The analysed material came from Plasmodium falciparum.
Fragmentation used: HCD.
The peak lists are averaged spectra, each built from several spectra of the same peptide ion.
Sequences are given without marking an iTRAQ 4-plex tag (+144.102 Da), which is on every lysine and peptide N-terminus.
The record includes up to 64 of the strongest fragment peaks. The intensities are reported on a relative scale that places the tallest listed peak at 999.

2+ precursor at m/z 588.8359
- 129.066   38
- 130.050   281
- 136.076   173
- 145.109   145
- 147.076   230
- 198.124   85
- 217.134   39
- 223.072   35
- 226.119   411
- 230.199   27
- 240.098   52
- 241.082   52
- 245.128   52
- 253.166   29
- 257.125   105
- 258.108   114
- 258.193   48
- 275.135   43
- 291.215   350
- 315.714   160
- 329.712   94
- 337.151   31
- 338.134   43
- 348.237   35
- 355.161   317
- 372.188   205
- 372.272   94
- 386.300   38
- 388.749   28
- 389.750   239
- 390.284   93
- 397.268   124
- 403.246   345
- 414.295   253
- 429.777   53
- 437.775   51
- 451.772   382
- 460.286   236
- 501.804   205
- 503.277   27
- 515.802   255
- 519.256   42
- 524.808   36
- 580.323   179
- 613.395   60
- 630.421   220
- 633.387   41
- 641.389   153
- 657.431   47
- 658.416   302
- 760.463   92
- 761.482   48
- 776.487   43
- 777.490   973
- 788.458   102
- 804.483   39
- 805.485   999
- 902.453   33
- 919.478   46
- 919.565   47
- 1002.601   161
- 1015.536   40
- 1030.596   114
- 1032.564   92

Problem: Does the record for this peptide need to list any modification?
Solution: No, nothing to report.

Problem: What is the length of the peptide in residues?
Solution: Length: 8 residues.

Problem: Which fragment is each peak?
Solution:
y1-H2O 129.066
y1-NH3 130.050
intact tag 145.109
y1 147.076
internal PQ-CO 198.124
internal PF-CO 217.134
internal PQ 226.119
a1 230.199
internal PF 245.128
y2-H2O 257.125
y2-NH3 258.108
b1 258.193
y2 275.135
b4²⁺ 329.712
y3-NH3 355.161
y3 372.188
a2 386.300
b2-NH3 397.268
b5²⁺ 403.246
b2 414.295
b6²⁺ 451.772
b7²⁺ 515.802
y4 519.256
precursor-NH3²⁺ 580.323
a4 630.421
b4-NH3 641.389
b4 658.416
a5 777.490
b5-NH3 788.458
b5 805.485
y7-NH3 902.453
y7 919.478
a7 1002.601
b7 1030.596

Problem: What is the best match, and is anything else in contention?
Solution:
1) IRPFFPQQ (prob. 99%)

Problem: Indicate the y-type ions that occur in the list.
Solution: y1, y2, y3, y4 and y7.

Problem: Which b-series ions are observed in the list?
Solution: b1, b2, b4, b5, b6 and b7.

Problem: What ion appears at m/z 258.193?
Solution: The ion b1 accounts for m/z 258.193: the first residue (I), charge 1+.